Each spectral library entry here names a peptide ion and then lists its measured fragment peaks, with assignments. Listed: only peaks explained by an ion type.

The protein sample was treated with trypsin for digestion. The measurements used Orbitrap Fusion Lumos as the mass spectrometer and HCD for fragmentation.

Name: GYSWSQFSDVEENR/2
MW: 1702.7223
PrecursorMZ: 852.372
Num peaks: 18
159.0920 184 immonium W
175.1190 90 y1
308.1256 128 b3
418.2057 187 y3
476.1958 121 b4-H2O
547.2476 283 y4
646.3132 141 y5
698.8107 400 y11 2+
733.3198 95 y12-H2O 2+
742.3279 281 y12 2+
761.3447 191 y6
843.3708 219 prec-H2O 2+
843.8623 278 prec-NH3 2+
848.3765 698 y7
856.3672 139 b7
995.4464 564 y8
1123.5012 346 y9
1210.5359 999 y10
Confidence: 0.99

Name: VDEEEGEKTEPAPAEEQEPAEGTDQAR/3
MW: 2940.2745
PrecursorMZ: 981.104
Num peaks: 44
258.1084 26 int EQ
298.1399 37 int EPA
472.7260 325 y9 2+
473.1883 26 b4
489.2416 41 y4
537.2449 31 y10 2+
537.7484 33 y10 2+ 13C
601.2766 63 y11 2+
602.2313 49 b5
647.3114 170 y6
657.7888 39 b12 2+
684.2846 70 int PAEEQE
741.8359 44 b14 2+
776.3536 66 y7
788.2890 45 b7
805.3561 33 y15-H2O 2+
805.8578 36 y15-NH3 2+
806.3535 87 b15 2+
814.3643 383 y15 2+
847.3925 42 y8
870.8782 102 b16 2+
898.4086 198 y17 2+
916.3918 32 b8
934.9058 141 b17 2+
944.4442 999 y9
975.0977 71 prec-H2O 3+
990.4202 49 b18-H2O 2+
990.9220 91 b18-NH3 2+
999.4271 569 b18 2+
1017.4437 30 b9
1073.4867 215 y10
1077.5017 40 y20 2+
1083.4724 39 b20 2+
1146.4791 248 b10
1170.5397 51 y22 2+
1201.5415 96 y11
1296.5631 28 b12-H2O
1314.5692 415 b12
1330.5891 81 y12
1459.6348 32 y13
1482.6713 46 b14
1611.7039 61 b15
1740.7419 41 b16
1997.8502 104 b18
Confidence: 0.99